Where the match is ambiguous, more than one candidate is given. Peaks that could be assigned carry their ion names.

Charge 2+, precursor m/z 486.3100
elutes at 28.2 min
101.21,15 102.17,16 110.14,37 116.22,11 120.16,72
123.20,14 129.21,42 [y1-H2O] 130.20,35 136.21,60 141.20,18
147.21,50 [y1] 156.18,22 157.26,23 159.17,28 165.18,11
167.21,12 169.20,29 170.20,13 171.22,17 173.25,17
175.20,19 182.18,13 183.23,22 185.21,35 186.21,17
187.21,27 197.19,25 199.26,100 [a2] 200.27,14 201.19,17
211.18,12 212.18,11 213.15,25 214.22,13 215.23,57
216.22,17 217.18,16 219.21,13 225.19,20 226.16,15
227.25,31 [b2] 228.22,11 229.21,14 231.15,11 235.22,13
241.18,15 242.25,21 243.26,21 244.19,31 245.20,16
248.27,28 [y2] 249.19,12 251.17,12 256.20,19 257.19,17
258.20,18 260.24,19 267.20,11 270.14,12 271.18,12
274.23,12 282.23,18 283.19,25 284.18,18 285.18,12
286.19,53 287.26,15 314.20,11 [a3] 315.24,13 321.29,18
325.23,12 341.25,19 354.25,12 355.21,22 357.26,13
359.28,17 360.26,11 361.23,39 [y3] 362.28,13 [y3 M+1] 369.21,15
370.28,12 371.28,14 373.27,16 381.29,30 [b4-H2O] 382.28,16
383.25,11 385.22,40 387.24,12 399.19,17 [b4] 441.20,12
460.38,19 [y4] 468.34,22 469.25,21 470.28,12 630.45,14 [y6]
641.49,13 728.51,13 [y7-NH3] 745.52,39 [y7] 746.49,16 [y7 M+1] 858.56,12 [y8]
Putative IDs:
* IIDGIVLTK (prob. 99%)
Formula: C45H82N10O13 | Theoretical neutral mass: 970.6063 Da | Cleavages seen: 8 of 8 | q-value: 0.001 | Source protein: Signal recognition particle receptor subunit alpha homolog (411542, A0A7M7R8D5) | Residues: 558-566 | Specificity: one end was not made by the enzyme

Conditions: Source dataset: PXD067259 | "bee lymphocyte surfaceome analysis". The origin of the sample is Apis mellifera. Sample conditions: material: hemocytes; extract: cell-surface tryptic shaving peptides. Digestion of the proteins employed trypsin. The measurements used Orbitrap Exploris 240 as the mass spectrometer and HCD for fragmentation. Fragment m/z values are accurate only to about 0.5.